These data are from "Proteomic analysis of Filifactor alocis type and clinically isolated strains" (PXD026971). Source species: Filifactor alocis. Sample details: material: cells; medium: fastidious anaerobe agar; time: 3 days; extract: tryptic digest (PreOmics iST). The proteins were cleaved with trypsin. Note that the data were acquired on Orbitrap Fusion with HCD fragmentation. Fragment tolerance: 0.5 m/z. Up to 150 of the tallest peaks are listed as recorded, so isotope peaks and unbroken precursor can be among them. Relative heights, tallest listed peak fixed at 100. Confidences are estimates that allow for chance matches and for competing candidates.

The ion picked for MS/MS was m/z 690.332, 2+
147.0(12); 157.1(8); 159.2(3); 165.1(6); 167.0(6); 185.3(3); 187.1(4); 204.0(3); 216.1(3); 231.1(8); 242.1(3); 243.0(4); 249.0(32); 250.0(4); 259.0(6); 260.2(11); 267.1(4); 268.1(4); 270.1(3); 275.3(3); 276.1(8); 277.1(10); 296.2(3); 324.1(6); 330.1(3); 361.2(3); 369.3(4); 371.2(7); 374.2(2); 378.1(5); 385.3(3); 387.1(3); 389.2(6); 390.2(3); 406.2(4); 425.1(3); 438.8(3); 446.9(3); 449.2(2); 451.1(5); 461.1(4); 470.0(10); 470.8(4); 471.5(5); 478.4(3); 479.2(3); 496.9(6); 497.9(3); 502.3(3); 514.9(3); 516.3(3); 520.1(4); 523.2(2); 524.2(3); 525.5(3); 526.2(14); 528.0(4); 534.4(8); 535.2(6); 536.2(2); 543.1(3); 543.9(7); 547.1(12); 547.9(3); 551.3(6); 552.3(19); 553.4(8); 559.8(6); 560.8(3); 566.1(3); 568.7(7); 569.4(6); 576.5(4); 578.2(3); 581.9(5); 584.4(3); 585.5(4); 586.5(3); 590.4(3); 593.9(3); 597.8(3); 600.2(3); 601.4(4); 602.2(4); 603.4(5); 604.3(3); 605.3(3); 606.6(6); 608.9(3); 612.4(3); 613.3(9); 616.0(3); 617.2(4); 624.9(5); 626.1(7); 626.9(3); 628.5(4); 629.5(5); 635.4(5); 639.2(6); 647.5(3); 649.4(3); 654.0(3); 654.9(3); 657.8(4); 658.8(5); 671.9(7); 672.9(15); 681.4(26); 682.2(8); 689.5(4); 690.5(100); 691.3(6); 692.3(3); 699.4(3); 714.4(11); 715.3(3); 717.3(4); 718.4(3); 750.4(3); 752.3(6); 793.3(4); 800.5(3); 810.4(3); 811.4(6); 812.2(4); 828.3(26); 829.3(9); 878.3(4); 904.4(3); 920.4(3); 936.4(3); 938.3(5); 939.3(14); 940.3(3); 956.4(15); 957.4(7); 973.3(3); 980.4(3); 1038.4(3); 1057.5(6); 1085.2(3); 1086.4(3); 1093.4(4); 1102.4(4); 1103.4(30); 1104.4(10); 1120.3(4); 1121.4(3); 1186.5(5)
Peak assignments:
| m/z | ion |
|---|---|
| 147.0 | y1 +K |
| 260.2 | y2 +L |
| 389.2 | y3 +E |
| 526.2 | y4 +H |
| 613.3 | y5 +S |
| 714.4 | y6 +T |
| 828.3 | y7 +N |
| 956.4 | y8 +Q |
| 1103.4 | y9 +F |
| 277.1 | b2 +EF |
| 1120.3 | b9 |
| 259.0 | b2-H2O |
| 406.2 | b3-H2O |
| 973.3 | b8-H2O |
| 1102.4 | b9-H2O |
| 249.0 | a2 |
| 524.2 | a4 |
| 552.3 | b4 or y9^2+ |
| 681.4 | prec-H2O^2+ |
| 715.3 | y6 isotope |
| 829.3 | y7 isotope |
| 957.4 | y8 isotope |
| 1104.4 | y9 isotope |
| 1121.4 | b9 isotope |
Possible peptides:
* EFFQNTSHELK: 0.99
Molecular formula: C62H90N16O20
Backbone bonds with an ion: 9 of 10
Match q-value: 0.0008
Residues the ladder does not order: E1-F2